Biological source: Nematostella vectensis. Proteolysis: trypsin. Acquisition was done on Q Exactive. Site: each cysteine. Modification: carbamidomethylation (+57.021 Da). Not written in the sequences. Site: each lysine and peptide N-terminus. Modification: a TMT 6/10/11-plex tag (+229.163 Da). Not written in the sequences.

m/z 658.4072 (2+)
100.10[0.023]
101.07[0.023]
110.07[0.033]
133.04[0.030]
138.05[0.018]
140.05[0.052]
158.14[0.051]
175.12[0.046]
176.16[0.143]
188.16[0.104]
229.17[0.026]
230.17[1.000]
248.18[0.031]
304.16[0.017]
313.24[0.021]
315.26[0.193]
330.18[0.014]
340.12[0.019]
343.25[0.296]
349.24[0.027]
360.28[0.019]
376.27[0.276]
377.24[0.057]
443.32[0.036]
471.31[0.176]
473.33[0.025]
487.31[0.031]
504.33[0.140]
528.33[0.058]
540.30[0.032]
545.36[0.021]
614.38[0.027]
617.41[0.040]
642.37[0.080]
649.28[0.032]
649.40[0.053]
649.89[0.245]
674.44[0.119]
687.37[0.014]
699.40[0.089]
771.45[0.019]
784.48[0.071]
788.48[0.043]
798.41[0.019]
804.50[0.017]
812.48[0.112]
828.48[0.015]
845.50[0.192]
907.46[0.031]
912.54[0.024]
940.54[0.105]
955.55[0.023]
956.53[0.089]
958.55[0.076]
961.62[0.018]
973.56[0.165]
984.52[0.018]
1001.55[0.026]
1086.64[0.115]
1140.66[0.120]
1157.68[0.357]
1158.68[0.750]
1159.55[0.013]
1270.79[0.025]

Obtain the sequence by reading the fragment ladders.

At charge 2+, a precursor m/z of 658.4072 gives a neutral mass of 1314.800 Da.

Series: y; read from: C-terminus; start: water plus a proton (19.018):
y1 376.27: +357.25 = K(+229.16)
y2 504.33: +128.06 = Q
y3 617.41: +113.08 = L/I
y4 674.44: +57.03 = G
y5 788.48: +114.04 = N
y6 845.50: +57.02 = G
y7 973.56: +128.06 = Q
Last y ion to whole peptide (MH+): 342.25 = L/I with the terminal +229.16

Beginning at a proton (1.007), read the b ions from the N-terminus:
b1 343.25: +342.24 = L/I with the terminal +229.16
b2 471.31: +128.06 = Q
b3 528.33: +57.02 = G
b4 642.37: +114.04 = N
b5 699.40: +57.03 = G
b6 812.48: +113.08 = L/I
b7 940.54: +128.06 = Q
Gap from the last b ion to MH+ - H2O: 357.26 = K(+229.16)

The matching peptide is LQGNGLQK; 1314.803 Da is its calculated mass. These steps cannot tell L from I.

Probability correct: 99%
Fragment matches:
101.07: imm. Q
230.17: cleaved tag
315.26: a1
343.25: b1
376.27: y1
443.32: a2
471.31: b2
487.31: y2-NH3
504.33: y2
528.33: b3
614.38: a4
617.41: y3
642.37: b4
649.40: prec-H2O++
649.89: prec-NH3++
674.44: y4
699.40: b5
771.45: y5-NH3
784.48: a6
788.48: y5
812.48: b6
828.48: y6-NH3
845.50: y6
912.54: a7
940.54: b7
956.53: y7-NH3
973.56: y7